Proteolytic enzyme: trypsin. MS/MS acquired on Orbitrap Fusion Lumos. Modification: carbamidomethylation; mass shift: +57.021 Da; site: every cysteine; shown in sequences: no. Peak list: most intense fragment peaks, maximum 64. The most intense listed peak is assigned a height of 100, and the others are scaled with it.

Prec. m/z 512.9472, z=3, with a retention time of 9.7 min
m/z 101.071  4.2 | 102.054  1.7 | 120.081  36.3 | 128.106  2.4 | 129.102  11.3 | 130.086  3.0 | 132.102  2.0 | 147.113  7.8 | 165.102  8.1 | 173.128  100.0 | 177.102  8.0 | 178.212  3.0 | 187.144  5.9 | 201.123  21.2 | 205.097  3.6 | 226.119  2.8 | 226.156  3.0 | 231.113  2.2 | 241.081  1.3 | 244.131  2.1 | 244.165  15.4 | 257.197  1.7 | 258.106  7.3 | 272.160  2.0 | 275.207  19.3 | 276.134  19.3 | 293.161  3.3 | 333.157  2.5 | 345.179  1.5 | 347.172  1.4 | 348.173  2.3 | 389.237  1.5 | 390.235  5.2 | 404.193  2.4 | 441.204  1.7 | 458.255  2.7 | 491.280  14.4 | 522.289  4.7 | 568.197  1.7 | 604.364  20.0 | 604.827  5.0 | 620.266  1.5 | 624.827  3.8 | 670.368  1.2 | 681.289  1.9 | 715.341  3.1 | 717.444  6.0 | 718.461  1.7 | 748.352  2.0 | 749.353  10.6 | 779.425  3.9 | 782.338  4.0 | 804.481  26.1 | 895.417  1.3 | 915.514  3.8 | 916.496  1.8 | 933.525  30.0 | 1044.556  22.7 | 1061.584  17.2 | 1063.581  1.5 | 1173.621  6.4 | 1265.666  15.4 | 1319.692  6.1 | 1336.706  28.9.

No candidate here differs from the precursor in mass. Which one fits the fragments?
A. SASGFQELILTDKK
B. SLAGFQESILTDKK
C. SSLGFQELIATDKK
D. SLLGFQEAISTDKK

The answer is B. In terms of matched b and y ions, the counts are 6 for A, 14 for B, 6 for C and 6 for D.

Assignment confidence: near certain
Fragment annotation:
* 101.071 = Imm-Q
* 102.054 = Imm-E
* 120.081 = Imm-F
* 129.102 = y1-18
* 130.086 = y1-17
* 147.113 = y1
* 173.128 = a2
* 177.102 = int. GF-28
* 201.123 = b2
* 205.097 = int. GF
* 244.131 = int. DK
* 244.165 = a3
* 257.197 = y2-18
* 258.106 = int. QE
* 272.160 = b3
* 275.207 = y2
* 276.134 = int. FQ
* 333.157 = int. GFQ
* 345.179 = int. TDK
* 390.235 = y3
* 404.193 = int. AGFQ
* 458.255 = y8-18(2+)
* 491.280 = y4
* 522.289 = y9-18(2+)
* 604.364 = y5
* 604.827 = y10(2+)
* 624.827 = y11-17(2+)
* 715.341 = b7-18
* 717.444 = y6
* 804.481 = y7
* 915.514 = y8-18
* 916.496 = y8-17
* 933.525 = y8
* 1044.556 = y9-17
* 1061.584 = y9
* 1265.666 = y11
* 1319.692 = y12-17
* 1336.706 = y12